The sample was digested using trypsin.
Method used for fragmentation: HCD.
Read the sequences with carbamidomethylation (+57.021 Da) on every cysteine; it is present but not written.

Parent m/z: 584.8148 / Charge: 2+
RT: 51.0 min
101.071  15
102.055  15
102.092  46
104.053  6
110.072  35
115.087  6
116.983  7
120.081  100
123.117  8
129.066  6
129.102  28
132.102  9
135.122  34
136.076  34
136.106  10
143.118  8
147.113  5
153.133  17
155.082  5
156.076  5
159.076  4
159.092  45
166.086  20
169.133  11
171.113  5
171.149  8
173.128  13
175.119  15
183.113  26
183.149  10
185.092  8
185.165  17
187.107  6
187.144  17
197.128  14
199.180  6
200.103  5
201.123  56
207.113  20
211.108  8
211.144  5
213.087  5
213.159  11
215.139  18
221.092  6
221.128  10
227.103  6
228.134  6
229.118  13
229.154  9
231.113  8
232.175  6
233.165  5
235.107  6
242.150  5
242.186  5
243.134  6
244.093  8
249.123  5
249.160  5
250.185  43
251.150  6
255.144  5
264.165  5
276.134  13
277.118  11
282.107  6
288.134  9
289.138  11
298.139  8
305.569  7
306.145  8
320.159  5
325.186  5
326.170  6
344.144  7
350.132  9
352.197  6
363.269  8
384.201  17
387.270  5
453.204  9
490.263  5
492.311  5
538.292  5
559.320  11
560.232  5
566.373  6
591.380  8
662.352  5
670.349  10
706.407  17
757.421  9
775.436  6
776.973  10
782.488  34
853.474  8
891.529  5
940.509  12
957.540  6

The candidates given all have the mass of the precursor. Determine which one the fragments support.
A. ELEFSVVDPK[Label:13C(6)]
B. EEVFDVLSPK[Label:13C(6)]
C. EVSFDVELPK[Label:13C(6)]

C, sequence EVSFDVELPK[Label:13C(6)].

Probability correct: 0.99
Labelled peaks:
102.055,a(1)
120.081,imm(F)
135.122,y(1)-H2O
136.106,y(1)-NH3
153.133,y(1)
201.123,a(2)
211.108,b(2)-H2O
229.118,b(2)
232.175,y(2)-H2O
250.185,y(2)
298.139,b(3)-H2O
344.144,int DVE
350.132,int SFD
363.269,y(3)
492.311,y(4)
560.232,b(5)-H2O
591.380,y(5)
706.407,y(6)
853.474,y(7)
940.509,y(8)